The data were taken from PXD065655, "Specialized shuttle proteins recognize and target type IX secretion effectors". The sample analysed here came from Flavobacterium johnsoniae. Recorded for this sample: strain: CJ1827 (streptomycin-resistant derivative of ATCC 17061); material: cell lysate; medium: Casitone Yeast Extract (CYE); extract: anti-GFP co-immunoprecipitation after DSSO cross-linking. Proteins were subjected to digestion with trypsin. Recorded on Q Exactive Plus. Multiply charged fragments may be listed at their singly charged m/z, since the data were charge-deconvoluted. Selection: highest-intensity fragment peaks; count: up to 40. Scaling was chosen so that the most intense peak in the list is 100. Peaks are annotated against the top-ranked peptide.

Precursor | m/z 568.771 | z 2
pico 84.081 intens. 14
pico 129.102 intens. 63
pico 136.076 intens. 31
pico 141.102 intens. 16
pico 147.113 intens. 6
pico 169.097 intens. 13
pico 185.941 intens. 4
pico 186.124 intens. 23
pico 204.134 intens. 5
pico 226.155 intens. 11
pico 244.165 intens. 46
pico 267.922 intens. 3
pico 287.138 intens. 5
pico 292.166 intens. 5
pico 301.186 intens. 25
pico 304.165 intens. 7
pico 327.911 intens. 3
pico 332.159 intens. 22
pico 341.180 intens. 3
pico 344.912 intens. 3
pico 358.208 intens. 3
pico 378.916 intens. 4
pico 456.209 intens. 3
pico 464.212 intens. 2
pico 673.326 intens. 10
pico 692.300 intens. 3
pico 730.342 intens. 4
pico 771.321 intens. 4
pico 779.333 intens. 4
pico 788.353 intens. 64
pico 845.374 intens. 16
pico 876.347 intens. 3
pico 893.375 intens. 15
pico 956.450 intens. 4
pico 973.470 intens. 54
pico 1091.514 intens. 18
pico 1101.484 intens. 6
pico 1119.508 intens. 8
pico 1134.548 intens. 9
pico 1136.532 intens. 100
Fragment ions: y1 147.11, y2 244.17, y3 358.21, y6 673.33, y7 845.37, y8 973.47, b2 292.17, b3 464.21, b5 692.30, b6 779.33, b7 893.38, y1-H2O 129.10, y2-H2O 226.16, y3-NH3 341.18, y8-NH3 956.45, b7-NH3 876.35, prec 1136.53, Imm-K-NH3 84.08, Imm-Y 136.08
Best candidate: YKD(+57.02)NNSNPK (prob. 0.45); or YK(+57.02)DNNSNPK (prob. 0.30)
The peaks do not settle the modification site.
Measured neutral mass: 1135.527 Da